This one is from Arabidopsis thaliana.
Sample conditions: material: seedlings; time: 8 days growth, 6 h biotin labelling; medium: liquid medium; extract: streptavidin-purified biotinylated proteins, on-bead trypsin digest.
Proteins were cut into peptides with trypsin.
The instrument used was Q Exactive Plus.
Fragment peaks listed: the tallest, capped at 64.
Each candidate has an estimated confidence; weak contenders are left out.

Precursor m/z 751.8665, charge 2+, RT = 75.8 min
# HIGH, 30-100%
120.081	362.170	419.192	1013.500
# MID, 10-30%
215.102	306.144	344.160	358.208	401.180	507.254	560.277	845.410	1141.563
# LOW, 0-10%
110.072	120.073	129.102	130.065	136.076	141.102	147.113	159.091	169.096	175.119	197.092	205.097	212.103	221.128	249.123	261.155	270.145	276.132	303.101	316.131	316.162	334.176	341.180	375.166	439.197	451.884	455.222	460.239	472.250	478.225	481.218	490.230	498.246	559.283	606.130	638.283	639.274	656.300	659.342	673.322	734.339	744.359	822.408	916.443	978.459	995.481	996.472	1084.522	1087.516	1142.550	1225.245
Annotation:
y1 +K: 147.113
y2 +N: 261.155
y3 +P: 358.208
y4 +N: 472.250
y5 +S: 559.283
y6 +N: 673.322
y7 +A: 744.359
y8 +T: 845.410
y9 +A: 916.443
y10 +P: 1013.500
y10++: 507.254
y12 +GA: 1141.563
b2 +(ac)-AT: 215.102
b3 +F: 362.170
b4 +G: 419.192
b5 +A: 490.230
y1-H2O: 129.102
y3-NH3: 341.180
y4-NH3: 455.222
y6-NH3: 656.300
y10-H2O: 995.481
y10-NH3: 996.472
y10-H2O++: 498.246
b2-H2O: 197.092
b3-H2O: 344.160
b4-H2O: 401.180
a3: 334.176
internal AP-CO: 141.102
internal AP: 169.096
internal FG: 205.097
internal NP: 212.103
internal TF-CO: 221.128
internal TF: 249.123
internal PAT: 270.145
internal FGA: 276.132
internal TFG: 306.144
imm. F: 120.081
Potential peptides:
- (ac)-ATFGAPATANSNPNK, probability 99%
PTMs: acetylation on the N-terminus; Elemental formula: C64H99N19O23; Mass error: +1.5 ppm; Explained intensity: 83%; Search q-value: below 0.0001; Protein match: Protein RAE1 (RAE1, Q38942); Organism: Arabidopsis thaliana